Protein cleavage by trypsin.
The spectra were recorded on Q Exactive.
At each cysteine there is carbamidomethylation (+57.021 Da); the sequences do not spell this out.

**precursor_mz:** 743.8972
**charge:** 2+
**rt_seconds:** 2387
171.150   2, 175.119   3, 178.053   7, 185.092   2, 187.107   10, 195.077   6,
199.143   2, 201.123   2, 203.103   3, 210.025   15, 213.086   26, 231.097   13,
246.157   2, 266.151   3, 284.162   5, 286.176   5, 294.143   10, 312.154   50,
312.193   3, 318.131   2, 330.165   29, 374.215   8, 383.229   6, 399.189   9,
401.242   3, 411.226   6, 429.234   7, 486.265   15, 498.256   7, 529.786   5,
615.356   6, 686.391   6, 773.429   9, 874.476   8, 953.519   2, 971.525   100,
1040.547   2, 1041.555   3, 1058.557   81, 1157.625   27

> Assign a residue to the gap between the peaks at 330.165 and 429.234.
A residue mass of 99.068, that of valine (V), matches the observed gap of 99.069.

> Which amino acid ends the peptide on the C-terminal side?
R, that is, arginine.

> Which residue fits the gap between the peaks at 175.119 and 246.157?
Spacing 71.038 -> alanine (A), residue mass 71.037.

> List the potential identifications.
ETVVSPTSAQLGAAR [0.99]

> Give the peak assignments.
{"175.12": "y1", "246.16": "y2", "374.22": "y4", "615.36": "y6", "686.39": "y7", "773.43": "y8", "874.48": "y9", "971.53": "y10", "486.27": "y10 2+", "1058.56": "y11", "529.79": "y11 2+", "1157.63": "y12", "231.10": "b2", "330.17": "b3", "429.23": "b4", "953.52": "y10-H2O", "1040.55": "y11-H2O", "213.09": "b2-H2O", "312.15": "b3-H2O", "411.23": "b4-H2O", "498.26": "b5-H2O", "203.10": "a2", "401.24": "a4", "171.15": "VV-CO internal", "185.09": "SP internal", "187.11": "VS internal", "199.14": "VV internal", "201.12": "TV internal", "266.15": "VSP-H2O internal", "284.16": "VSP internal", "286.18": "VVS internal", "383.23": "VVSP internal"}